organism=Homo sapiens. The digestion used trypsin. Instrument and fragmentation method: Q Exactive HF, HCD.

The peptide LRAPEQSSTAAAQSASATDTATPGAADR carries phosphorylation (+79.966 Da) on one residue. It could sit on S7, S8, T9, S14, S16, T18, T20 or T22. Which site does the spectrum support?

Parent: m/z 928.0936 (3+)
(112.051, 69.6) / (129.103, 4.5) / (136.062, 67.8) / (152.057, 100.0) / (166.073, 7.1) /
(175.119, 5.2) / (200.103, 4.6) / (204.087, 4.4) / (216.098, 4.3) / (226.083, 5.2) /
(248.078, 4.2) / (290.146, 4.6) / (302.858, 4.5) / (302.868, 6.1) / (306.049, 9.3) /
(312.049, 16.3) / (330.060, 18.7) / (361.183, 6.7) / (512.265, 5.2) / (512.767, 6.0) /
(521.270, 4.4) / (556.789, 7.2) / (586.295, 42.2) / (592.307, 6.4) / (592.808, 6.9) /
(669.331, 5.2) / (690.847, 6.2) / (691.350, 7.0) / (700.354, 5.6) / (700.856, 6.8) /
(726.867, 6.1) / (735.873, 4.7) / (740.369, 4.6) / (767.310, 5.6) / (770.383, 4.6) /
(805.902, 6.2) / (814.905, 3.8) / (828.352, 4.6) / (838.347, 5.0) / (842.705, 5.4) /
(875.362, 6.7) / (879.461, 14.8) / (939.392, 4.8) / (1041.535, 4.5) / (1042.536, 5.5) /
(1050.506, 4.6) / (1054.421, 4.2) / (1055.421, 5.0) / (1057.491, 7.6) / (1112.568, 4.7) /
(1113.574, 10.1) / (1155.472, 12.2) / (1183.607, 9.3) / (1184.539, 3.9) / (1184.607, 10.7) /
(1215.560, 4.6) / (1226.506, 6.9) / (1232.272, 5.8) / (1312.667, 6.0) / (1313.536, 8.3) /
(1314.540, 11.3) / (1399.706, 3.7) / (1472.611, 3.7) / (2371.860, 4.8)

LRAPEQSSTAAAQSASATDTAT(+79.97)PGAADR, with T22 as the site. It is T22, and not T20, that fits y7 at 767.310 and y8 at 838.347. Putting the modification on T22 matches y7 at 767.310, y8 at 838.347 and y9 at 939.392; putting it on T18 does not. A fit to y7 at 767.310, y11 at 1155.472 and y12 at 1226.506 is obtained with T22 and not with S16.

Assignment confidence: secure, 99%
Ion assignments: 175.119: y1 | 200.103: internal GAA | 290.146: y2 | 361.183: y3 | 512.265: b10-18(2+) | 512.767: b10-18(2+) isotope | 521.270: b10(2+) | 556.789: b11(2+) | 586.295: y6 | 592.307: b12(2+) | 592.808: b12(2+) isotope | 669.331: y7-98 | 690.847: b14-18(2+) | 691.350: b14-18(2+) isotope | 740.369: y8-98 | 767.310: y7 | 838.347: y8 | 939.392: y9 | 1041.535: b10 | 1042.536: b10 isotope | 1054.421: y10 | 1055.421: y10 isotope | 1057.491: y11-98 | 1112.568: b11 | 1155.472: y11 | 1183.607: b12 | 1184.607: b12 isotope | 1215.560: y13-98 | 1226.506: y12 | 1313.536: y13 | 1314.540: y13 isotope